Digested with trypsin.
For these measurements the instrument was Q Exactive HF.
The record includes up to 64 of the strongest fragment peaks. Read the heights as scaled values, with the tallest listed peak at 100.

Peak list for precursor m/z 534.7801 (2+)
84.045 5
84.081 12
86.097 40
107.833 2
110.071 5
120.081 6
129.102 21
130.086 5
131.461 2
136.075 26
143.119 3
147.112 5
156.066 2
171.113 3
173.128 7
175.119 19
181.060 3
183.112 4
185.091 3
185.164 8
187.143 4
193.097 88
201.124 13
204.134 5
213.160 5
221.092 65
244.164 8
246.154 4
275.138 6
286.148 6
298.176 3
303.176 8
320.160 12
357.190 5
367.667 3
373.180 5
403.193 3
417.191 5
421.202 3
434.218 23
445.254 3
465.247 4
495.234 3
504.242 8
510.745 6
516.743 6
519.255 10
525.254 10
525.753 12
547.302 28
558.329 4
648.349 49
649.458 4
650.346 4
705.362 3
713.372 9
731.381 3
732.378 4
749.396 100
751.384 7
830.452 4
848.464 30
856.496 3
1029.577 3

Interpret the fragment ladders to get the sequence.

Precursor m/z 534.7801 at 2+ works out to 1067.546 Da neutral mass.

y series (read from the C-terminus; start 19.018, water plus a proton):
y1 175.119: +156.101 = R
y2 303.176: +128.057 = Q
y3 434.218: +131.042 = M
y4 547.302: +113.084 = L/I
y5 648.349: +101.047 = T
y6 749.396: +101.047 = T
y7 848.464: +99.068 = V
The gap from the last y ion to the whole peptide (MH+) is 220.09, which corresponds to maybe G + Y; order not shown

b series, read from the N-terminus, beginning at a proton (1.007):
b2 221.092: +220.085 = maybe G + Y; order not shown
b3 320.160: +99.068 = V

These steps get as far as {220.085}VTTLMQR, leaving the gaps open. Each L may be isoleucine.

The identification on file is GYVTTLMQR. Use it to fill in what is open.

GY weighs 220.085, for the gap of 220.085.
Its calculated mass is 1067.543 Da, and the precursor gives 1067.546.

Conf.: 0.99
Fragment ions: 175.119 is y1 | 303.176 is y2 | 434.218 is y3 | 547.302 is y4 | 648.349 is y5 | 749.396 is y6 | 848.464 is y7 | 221.092 is b2 | 320.160 is b3 | 286.148 is y2-NH3 | 417.191 is y3-NH3 | 731.381 is y6-H2O | 830.452 is y7-H2O | 403.193 is b4-H2O | 504.242 is b5-H2O | 193.097 is a2 | 173.128 is int(VT-CO) | 183.112 is int(VT-H2O) | 201.124 is int(VT) | 84.045 is immonium Q-NH3 | 86.097 is immonium L/I | 136.075 is immonium Y